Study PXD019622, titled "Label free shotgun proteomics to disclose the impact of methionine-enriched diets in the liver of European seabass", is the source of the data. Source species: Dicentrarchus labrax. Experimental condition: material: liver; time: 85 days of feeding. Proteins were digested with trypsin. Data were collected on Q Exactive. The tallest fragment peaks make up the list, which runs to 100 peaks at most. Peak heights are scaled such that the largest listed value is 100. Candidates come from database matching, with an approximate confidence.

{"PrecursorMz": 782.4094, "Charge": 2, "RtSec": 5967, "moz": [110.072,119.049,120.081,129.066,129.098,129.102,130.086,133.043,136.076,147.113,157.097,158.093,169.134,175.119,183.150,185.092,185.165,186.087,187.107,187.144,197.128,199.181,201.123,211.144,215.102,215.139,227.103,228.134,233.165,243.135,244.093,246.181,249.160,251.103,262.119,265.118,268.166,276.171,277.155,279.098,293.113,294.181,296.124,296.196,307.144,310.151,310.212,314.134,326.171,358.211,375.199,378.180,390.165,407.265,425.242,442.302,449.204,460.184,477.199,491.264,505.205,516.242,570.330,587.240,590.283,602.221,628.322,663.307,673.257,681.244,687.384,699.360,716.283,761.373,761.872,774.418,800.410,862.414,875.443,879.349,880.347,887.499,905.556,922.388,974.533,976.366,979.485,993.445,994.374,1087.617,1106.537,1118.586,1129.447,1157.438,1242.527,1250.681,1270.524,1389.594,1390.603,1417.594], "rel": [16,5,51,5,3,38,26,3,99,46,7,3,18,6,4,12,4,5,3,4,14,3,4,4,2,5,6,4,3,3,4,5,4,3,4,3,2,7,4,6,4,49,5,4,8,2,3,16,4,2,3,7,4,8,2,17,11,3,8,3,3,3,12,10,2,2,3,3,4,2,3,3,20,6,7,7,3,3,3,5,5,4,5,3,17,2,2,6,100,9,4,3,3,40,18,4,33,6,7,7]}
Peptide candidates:
1. SPEYISLSNMPVVK (prob. 99%)
Intensity explained: 35%; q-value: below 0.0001; From protein: Aminopeptidase (erap2, A0A8C4I539); Residues: 211-224
Assigned peaks:
m/z 129.102: y1-H2O
m/z 130.086: y1-NH3
m/z 136.076: imm Y
m/z 147.113: y1
m/z 157.097: a2
m/z 185.092: b2
m/z 246.181: y2
m/z 296.124: b3-H2O
m/z 296.196: int(PVV)
m/z 314.134: b3
m/z 390.165: int(PEY)
m/z 442.302: y4
m/z 449.204: a4
m/z 477.199: b4
m/z 590.283: b5
m/z 687.384: y6
m/z 774.418: y7
m/z 887.499: y8
m/z 974.533: y9
m/z 1087.617: y10
m/z 1250.681: y11